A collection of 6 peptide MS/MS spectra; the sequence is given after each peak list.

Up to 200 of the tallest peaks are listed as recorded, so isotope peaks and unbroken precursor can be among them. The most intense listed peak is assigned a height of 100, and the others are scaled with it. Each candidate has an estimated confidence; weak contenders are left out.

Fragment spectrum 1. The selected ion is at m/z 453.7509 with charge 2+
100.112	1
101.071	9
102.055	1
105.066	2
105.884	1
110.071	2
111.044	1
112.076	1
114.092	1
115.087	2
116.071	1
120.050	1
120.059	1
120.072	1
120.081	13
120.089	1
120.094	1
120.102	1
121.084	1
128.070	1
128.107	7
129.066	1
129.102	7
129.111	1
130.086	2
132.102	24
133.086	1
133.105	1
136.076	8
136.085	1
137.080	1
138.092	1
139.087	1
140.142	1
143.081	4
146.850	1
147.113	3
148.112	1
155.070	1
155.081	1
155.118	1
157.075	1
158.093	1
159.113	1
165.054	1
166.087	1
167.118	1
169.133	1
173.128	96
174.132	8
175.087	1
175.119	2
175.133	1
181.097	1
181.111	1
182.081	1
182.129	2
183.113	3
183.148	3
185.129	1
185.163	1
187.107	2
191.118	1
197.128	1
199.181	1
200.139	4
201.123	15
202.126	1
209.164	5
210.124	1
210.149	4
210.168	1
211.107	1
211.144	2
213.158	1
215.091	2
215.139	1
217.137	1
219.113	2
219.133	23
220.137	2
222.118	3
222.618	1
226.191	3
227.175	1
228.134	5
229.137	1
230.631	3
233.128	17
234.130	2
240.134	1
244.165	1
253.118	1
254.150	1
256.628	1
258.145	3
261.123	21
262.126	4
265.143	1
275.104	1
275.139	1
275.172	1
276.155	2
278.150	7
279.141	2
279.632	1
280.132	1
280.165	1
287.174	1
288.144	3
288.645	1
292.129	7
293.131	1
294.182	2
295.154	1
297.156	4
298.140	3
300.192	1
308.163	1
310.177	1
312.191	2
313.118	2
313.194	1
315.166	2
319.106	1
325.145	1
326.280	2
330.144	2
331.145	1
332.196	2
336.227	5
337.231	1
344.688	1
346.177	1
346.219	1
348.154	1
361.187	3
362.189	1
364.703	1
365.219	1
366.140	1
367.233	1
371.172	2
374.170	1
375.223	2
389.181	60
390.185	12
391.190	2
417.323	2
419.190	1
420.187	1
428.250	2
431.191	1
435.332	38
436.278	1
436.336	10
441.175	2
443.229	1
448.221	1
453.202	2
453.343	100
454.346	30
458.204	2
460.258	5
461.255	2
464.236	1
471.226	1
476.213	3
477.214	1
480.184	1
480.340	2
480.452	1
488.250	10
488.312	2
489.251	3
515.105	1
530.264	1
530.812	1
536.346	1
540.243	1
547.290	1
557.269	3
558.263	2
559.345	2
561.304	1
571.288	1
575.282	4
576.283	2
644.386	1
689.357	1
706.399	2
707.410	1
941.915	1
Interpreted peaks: 147.11 = y1 | 375.22 = y3 | 488.31 = y4 | 559.35 = y5 | 261.12 = b2 | 348.15 = b3 | 419.19 = b4 | 129.10 = y1-H2O | 130.09 = y1-NH3 | 197.13 = b2-CH4SO | 330.14 = b3-H2O | 233.13 = a2 | 234.13 = a2 13C | 262.13 = b2 13C | 331.15 = b3-H2O 13C
Best candidate: LM(+15.99)SALIDK (confidence 90%)

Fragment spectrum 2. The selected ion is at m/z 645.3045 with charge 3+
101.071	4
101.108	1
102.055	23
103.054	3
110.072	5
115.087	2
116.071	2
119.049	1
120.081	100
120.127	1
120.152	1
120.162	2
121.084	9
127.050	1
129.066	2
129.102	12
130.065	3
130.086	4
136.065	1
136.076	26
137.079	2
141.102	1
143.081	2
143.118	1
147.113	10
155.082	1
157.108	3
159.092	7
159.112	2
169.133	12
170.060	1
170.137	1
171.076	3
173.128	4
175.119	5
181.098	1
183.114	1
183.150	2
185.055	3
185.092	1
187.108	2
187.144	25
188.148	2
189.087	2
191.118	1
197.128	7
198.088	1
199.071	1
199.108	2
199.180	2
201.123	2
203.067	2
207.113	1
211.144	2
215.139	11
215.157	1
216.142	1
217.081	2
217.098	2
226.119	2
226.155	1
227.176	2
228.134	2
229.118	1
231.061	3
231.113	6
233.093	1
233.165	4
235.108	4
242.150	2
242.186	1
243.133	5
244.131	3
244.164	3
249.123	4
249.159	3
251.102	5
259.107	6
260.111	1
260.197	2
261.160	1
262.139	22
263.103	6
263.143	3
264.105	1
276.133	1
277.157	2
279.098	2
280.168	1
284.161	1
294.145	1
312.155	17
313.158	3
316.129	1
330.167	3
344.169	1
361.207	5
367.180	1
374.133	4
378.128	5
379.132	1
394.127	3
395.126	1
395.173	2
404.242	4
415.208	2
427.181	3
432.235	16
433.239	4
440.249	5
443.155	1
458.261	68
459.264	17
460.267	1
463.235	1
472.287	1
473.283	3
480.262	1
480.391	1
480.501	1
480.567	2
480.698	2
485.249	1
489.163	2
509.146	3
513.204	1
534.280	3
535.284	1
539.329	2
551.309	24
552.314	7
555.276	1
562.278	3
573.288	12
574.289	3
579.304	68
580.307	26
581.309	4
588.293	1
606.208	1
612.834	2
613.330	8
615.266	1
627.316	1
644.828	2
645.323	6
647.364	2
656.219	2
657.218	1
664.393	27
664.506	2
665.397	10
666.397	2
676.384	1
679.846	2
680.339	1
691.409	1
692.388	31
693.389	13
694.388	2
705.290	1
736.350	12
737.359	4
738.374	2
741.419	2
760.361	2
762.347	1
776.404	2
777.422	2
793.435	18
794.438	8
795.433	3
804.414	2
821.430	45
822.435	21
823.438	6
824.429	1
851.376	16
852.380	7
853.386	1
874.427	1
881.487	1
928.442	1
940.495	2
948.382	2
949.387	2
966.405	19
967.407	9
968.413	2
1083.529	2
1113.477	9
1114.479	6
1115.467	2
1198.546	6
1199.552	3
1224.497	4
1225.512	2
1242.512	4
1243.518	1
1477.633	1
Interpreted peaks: 147.11 = y1 | 262.14 = y2 | 361.21 = y3 | 458.26 = y4 | 573.29 = y5 | 736.35 = y6 | 851.38 = y7 | 966.41 = y8 | 1113.48 = y9 | 1242.51 = y10 | 432.24 = b4 | 579.30 = b5 | 692.39 = b6 | 821.43 = b7 | 1083.53 = b9 | 1198.55 = b10 | 129.10 = y1-H2O | 130.09 = y1-NH3 | 244.13 = y2-H2O | 440.25 = y4-H2O | 555.28 = y5-H2O | 1224.50 = y10-H2O | 344.17 = b3-NH3 | 415.21 = b4-NH3 | 562.28 = b5-NH3 | 404.24 = a4 | 551.31 = a5 | 664.39 = a6 | 793.44 = a7 | 169.13 = internal PV-CO | 197.13 = internal PV | 203.07 = internal DD-CO | 215.14 = internal IE-CO | 231.06 = internal DD | 233.17 = internal FI-CO | 235.11 = internal FD-CO | 243.13 = internal IE | 251.10 = internal DY-CO | 261.16 = internal FI | 263.10 = internal FD | 276.13 = internal GFA | 279.10 = internal DY | 312.16 = internal DPV | 378.13 = internal FDD | 394.13 = internal DDY | 427.18 = internal DPVD | 101.11 = imm. K | 102.06 = imm. E | 120.08 = imm. F | 136.08 = imm. Y | 137.08 = imm. Y 13C | 170.14 = internal PV-CO 13C | 216.14 = internal IE-CO 13C | 263.14 = y2 13C | 264.11 = internal FD 13C | 313.16 = internal DPV 13C | 379.13 = internal FDD 13C | 395.13 = internal DDY 13C | 433.24 = b4 13C | 459.26 = y4 13C | 460.27 = y4 13C2 | 552.31 = a5 13C | 574.29 = y5 13C | 580.31 = b5 13C | 581.31 = b5 13C2 | 665.40 = a6 13C | 666.40 = a6 13C2 | 693.39 = b6 13C | 694.39 = b6 13C2 | 737.36 = y6 13C | 794.44 = a7 13C | 822.44 = b7 13C | 823.44 = b7 13C2 | 852.38 = y7 13C | 853.39 = y7 13C2 | 967.41 = y8 13C | 968.41 = y8 13C2 | 1114.48 = y9 13C | 1199.55 = b10 13C | 1243.52 = y10 13C
Best candidate: RGFAFIEFDDYDPVDK (confidence 99%)

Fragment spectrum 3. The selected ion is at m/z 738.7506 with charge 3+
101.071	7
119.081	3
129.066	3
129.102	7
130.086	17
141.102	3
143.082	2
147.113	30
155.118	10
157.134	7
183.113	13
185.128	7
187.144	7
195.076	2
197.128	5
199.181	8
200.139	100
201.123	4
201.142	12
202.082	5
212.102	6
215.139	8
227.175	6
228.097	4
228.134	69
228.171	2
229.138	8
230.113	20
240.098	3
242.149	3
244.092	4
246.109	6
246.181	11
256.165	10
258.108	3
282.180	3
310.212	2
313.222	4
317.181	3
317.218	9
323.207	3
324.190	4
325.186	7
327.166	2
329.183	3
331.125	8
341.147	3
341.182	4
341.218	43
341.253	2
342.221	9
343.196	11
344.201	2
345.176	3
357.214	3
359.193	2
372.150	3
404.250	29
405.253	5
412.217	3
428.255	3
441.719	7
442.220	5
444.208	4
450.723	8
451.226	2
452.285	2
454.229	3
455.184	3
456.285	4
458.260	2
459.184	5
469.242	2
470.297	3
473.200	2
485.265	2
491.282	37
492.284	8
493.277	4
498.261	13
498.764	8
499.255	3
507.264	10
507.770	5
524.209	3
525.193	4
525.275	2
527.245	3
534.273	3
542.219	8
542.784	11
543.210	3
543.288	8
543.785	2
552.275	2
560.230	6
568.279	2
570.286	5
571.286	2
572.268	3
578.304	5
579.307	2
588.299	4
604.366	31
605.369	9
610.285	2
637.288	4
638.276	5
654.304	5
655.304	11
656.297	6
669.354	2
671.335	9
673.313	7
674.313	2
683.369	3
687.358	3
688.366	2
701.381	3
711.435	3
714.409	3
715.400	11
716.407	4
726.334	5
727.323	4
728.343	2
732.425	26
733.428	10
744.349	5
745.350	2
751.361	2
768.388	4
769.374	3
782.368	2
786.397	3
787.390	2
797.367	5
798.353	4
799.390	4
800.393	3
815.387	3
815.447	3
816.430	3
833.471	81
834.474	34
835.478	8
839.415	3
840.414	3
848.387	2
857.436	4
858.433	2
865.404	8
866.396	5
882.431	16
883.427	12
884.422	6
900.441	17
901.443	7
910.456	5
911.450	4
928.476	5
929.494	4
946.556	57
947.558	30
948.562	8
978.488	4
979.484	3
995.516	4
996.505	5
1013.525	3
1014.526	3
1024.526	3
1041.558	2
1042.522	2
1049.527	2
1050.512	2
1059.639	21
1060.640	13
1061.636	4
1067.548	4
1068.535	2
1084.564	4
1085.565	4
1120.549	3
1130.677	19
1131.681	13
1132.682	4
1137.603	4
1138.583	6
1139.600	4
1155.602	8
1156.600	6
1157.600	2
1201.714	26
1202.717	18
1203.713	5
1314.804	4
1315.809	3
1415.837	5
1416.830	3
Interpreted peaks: 147.11 = y1 | 246.18 = y2 | 317.22 = y3 | 404.25 = y4 | 491.28 = y5 | 604.37 = y6 | 732.43 = y7 | 833.47 = y8 | 946.56 = y9 | 1059.64 = y10 | 1130.68 = y11 | 1201.71 = y12 | 1314.80 = y13 | 1415.84 = y14 | 228.13 = b2 | 341.22 = b3 | 428.26 = b4 | 671.34 = b6 | 799.39 = b7 | 900.44 = b8 | 1013.53 = b9 | 1084.56 = b10 | 1155.60 = b11 | 129.10 = y1-H2O | 130.09 = y1-NH3 | 228.17 = y2-H2O | 714.41 = y7-H2O | 715.40 = y7-NH3 | 323.21 = b3-H2O | 324.19 = b3-NH3 | 654.30 = b6-NH3 | 782.37 = b7-NH3 | 882.43 = b8-H2O | 995.52 = b9-H2O | 996.51 = b9-NH3 | 1138.58 = b11-NH3 | 200.14 = a2 | 313.22 = a3 | 143.08 = internal AA | 157.13 = internal IA-CO | 183.11 = internal IS-H2O | 185.13 = internal IA | 187.14 = internal TI-CO | 197.13 = internal TI-H2O | 199.18 = internal LI-CO | 201.12 = internal IS | 202.08 = internal SN | 212.10 = internal QT-H2O | 215.14 = internal TI | 227.18 = internal LI | 228.10 = internal SSA-H2O | 230.11 = internal QT | 240.10 = internal EQ-H2O | 242.15 = internal QL | 244.09 = internal NE | 246.11 = internal SSA | 256.17 = internal IAA | 258.11 = internal EQ | 325.19 = internal QTI-H2O | 329.18 = internal QLS | 331.13 = internal SNE | 343.20 = internal QTI | 345.18 = internal SSAV | 357.21 = internal TIAA | 359.19 = internal LSSA | 372.15 = internal NEQ | 444.21 = internal ISNE | 456.29 = internal IITQ | 459.18 = internal SNEQ | 473.20 = internal NEQT | 101.07 = imm. Q | 201.14 = a2 13C | 229.14 = b2 13C | 342.22 = b3 13C | 344.20 = internal QTI 13C | 405.25 = y4 13C | 492.28 = y5 13C | 605.37 = y6 13C | 716.41 = y7-NH3 13C | 733.43 = y7 13C | 800.39 = b7 13C | 834.47 = y8 13C | 835.48 = y8 13C2 | 883.43 = b8-H2O 13C | 884.42 = b8-H2O 13C2 | 901.44 = b8 13C | 947.56 = y9 13C | 948.56 = y9 13C2 | 1014.53 = b9 13C | 1060.64 = y10 13C | 1061.64 = y10 13C2 | 1085.57 = b10 13C | 1131.68 = y11 13C | 1132.68 = y11 13C2 | 1156.60 = b11 13C | 1157.60 = b11 13C2 | 1202.72 = y12 13C | 1203.71 = y12 13C2 | 1315.81 = y13 13C | 1416.83 = y14 13C
Best candidate: NLISNEQTIAAIITQLSSAVK (confidence 99%)

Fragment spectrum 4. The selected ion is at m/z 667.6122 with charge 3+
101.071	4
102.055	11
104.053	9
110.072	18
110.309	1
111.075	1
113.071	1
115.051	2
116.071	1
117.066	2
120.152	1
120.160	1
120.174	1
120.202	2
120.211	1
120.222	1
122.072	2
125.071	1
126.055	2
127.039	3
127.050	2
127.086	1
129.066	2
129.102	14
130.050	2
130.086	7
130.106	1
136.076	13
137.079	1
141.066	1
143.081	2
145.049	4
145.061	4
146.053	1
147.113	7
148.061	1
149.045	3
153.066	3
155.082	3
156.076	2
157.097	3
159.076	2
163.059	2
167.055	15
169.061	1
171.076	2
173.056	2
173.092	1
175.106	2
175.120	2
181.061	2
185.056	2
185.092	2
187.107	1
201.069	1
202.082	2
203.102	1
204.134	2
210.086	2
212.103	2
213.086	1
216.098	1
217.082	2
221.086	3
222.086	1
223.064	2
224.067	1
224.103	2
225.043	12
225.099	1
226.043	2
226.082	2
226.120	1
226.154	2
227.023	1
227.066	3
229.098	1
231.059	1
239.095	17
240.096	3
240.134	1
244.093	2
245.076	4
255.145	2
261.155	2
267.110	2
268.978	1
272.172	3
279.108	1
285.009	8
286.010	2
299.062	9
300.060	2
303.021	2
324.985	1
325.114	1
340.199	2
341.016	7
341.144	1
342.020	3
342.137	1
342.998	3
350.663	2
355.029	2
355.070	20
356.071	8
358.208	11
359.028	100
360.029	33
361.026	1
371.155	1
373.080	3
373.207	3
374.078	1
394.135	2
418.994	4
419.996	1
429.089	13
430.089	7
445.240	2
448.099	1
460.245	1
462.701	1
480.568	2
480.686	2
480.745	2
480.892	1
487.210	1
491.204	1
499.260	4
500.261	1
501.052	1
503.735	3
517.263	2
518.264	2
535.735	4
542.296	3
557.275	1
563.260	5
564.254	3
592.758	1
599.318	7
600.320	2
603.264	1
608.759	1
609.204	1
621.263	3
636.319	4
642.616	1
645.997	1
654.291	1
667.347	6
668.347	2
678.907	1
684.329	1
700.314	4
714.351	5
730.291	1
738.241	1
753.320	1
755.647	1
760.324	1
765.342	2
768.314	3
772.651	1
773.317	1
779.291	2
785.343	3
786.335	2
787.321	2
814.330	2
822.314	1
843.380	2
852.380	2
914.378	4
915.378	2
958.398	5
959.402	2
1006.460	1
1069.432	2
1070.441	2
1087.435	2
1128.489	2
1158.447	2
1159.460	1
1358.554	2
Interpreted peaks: 147.11 = y1 | 261.16 = y2 | 358.21 = y3 | 445.24 = y4 | 542.30 = y5 | 599.32 = y6 | 714.35 = y7 | 843.38 = y8 | 958.40 = y9 | 1087.44 = y10 | 608.76 = y11^2 | 226.15 = b2 | 157.10 = b3^2 | 785.34 = b7 | 914.38 = b8 | 1158.45 = b10 | 822.31 = b15^2 | 129.10 = y1-H2O | 130.09 = y1-NH3 | 340.20 = y3-H2O | 1069.43 = y10-H2O | 768.31 = b7-NH3 | 102.06 = imm. E | 130.11 = y1-H2O 13C | 600.32 = y6 13C | 915.38 = b8 13C | 959.40 = y9 13C | 1070.44 = y10-H2O 13C | 1159.46 = b10 13C
Best candidate: KPSENNDEEDEDGPSPNK (confidence 90%)

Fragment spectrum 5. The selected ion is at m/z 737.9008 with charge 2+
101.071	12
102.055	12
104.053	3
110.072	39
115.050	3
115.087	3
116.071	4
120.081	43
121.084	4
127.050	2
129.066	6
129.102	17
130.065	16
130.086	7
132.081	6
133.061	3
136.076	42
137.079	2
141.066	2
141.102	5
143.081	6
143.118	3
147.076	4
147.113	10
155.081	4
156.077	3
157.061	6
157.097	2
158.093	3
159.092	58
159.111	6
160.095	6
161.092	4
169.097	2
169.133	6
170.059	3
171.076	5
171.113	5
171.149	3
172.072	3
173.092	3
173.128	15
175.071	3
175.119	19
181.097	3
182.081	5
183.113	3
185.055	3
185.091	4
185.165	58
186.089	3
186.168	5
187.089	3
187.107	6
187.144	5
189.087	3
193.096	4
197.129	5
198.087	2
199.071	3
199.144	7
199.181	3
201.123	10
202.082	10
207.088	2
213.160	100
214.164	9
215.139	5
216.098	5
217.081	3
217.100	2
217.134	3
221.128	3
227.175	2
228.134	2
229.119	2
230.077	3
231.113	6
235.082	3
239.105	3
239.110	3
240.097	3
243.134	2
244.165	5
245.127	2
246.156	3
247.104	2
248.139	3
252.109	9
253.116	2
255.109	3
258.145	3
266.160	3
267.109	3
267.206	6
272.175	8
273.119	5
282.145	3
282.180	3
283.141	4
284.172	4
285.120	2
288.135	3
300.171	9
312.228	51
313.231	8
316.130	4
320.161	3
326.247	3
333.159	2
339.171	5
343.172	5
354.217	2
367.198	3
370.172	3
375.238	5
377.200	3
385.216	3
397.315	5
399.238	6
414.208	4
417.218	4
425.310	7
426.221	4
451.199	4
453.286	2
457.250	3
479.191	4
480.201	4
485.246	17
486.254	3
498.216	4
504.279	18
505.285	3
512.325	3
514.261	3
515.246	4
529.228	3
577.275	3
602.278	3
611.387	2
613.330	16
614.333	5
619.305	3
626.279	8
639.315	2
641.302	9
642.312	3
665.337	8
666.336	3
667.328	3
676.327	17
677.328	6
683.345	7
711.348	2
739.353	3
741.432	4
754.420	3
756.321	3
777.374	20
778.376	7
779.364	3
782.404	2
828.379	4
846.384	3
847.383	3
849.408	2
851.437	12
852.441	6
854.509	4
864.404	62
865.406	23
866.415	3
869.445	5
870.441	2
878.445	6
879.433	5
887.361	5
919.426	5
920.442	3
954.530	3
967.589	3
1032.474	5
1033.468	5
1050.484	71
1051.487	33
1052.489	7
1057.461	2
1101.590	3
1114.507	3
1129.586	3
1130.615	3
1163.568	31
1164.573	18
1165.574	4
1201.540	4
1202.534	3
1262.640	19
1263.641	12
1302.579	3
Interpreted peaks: 175.12 = y1 | 375.24 = y3 | 504.28 = y4 | 619.31 = y5 | 676.33 = y6 | 777.37 = y7 | 864.40 = y8 | 1050.48 = y9 | 1163.57 = y10 | 1262.64 = y11 | 213.16 = b2 | 312.23 = b3 | 425.31 = b4 | 611.39 = b5 | 158.09 = y1-NH3 | 602.28 = y5-NH3 | 1032.47 = y9-H2O | 1033.47 = y9-NH3 | 185.17 = a2 | 397.32 = a4 | 161.09 = internal ST-CO | 171.08 = internal ST-H2O | 171.15 = internal VV-CO | 173.13 = internal TV-CO | 183.11 = internal TV-H2O | 189.09 = internal ST | 199.14 = internal VV | 201.12 = internal TV | 272.18 = internal LW-CO | 300.17 = internal LW | 399.24 = internal VLW | 102.06 = imm. E | 159.09 = imm. W | 160.10 = imm. W 13C | 186.17 = a2 13C | 214.16 = b2 13C | 313.23 = b3 13C | 505.29 = y4 13C | 677.33 = y6 13C | 778.38 = y7 13C | 865.41 = y8 13C | 866.42 = y8 13C2 | 1051.49 = y9 13C | 1052.49 = y9 13C2 | 1164.57 = y10 13C | 1165.57 = y10 13C2 | 1263.64 = y11 13C
Best candidate: LVVLWSTGDETVR (confidence 99%)

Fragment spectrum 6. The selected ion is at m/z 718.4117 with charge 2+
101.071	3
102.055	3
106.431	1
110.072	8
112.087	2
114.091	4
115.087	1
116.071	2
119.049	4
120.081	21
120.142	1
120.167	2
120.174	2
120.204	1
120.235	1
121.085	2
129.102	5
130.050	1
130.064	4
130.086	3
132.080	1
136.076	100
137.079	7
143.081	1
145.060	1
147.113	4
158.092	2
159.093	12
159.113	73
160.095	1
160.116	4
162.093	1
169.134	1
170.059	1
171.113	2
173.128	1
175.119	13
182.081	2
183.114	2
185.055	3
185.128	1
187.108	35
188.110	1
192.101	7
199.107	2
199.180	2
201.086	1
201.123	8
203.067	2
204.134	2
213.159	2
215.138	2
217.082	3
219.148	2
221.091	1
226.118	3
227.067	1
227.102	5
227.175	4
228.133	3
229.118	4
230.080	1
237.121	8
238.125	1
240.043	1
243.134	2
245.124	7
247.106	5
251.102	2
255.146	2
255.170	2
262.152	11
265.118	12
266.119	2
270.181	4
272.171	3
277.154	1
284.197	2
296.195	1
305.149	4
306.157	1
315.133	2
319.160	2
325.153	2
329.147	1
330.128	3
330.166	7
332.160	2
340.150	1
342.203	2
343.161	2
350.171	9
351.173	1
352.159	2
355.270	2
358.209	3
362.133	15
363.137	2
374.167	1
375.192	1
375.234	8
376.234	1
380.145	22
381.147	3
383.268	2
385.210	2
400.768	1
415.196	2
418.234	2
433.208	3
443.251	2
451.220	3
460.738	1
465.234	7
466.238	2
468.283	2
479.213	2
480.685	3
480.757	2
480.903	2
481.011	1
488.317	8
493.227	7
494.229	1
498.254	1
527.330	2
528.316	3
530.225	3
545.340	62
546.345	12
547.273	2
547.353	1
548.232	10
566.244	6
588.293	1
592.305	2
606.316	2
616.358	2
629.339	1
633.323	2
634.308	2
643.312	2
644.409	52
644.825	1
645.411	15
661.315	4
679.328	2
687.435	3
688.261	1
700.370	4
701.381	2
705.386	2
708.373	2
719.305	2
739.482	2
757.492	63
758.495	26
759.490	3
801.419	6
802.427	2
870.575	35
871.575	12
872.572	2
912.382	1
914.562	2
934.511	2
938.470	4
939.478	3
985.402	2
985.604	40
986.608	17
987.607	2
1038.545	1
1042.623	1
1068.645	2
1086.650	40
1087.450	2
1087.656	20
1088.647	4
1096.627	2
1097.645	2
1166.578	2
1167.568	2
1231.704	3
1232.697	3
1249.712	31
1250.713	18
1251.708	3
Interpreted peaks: 175.12 = y1 | 262.15 = y2 | 375.23 = y3 | 488.32 = y4 | 545.34 = y5 | 644.41 = y6 | 757.49 = y7 | 870.58 = y8 | 985.60 = y9 | 1086.65 = y10 | 1249.71 = y11 | 187.11 = b2 | 350.17 = b3 | 451.22 = b4 | 566.24 = b5 | 679.33 = b6 | 158.09 = y1-NH3 | 245.12 = y2-NH3 | 358.21 = y3-NH3 | 527.33 = y5-H2O | 528.32 = y5-NH3 | 739.48 = y7-H2O | 1068.65 = y10-H2O | 1231.70 = y11-H2O | 616.36 = y11-H2O^2 | 332.16 = b3-H2O | 433.21 = b4-H2O | 548.23 = b5-H2O | 661.32 = b6-H2O | 159.11 = a2 | 171.11 = internal GL | 173.13 = internal LS-CO | 183.11 = internal LS-H2O | 199.18 = internal IL-CO | 201.12 = internal LS | 213.16 = internal LV | 217.08 = internal TD | 227.18 = internal IL | 229.12 = internal DI | 237.12 = internal YT-CO | 247.11 = internal YT-H2O | 265.12 = internal YT | 270.18 = internal LVG | 284.20 = internal GLL | 330.17 = internal TDI | 342.20 = internal DIL | 362.13 = internal YTD-H2O | 380.15 = internal YTD | 383.27 = internal ILVG | 443.25 = internal TDIL | 479.21 = internal VYTD | 493.23 = internal YTDI | 112.09 = imm. R-NH3 | 136.08 = imm. Y | 137.08 = imm. Y 13C | 160.12 = a2 13C | 188.11 = b2 13C | 238.13 = internal YT-CO 13C | 266.12 = internal YT 13C | 351.17 = b3 13C | 363.14 = internal YTD-H2O 13C | 376.23 = y3 13C | 381.15 = internal YTD 13C | 494.23 = internal YTDI 13C | 546.35 = y5 13C | 547.35 = y5 13C2 | 645.41 = y6 13C | 758.50 = y7 13C | 871.58 = y8 13C | 872.57 = y8 13C2 | 986.61 = y9 13C | 987.61 = y9 13C2 | 1087.66 = y10 13C | 1232.70 = y11-H2O 13C | 1250.71 = y11 13C | 1251.71 = y11 13C2
Best candidate: SVYTDILVGLLSR (confidence 99%)

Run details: Taxonomy: Drosophila melanogaster. Proteins were subjected to digestion with trypsin. Mass spectrometer Q Exactive, fragmentation HCD.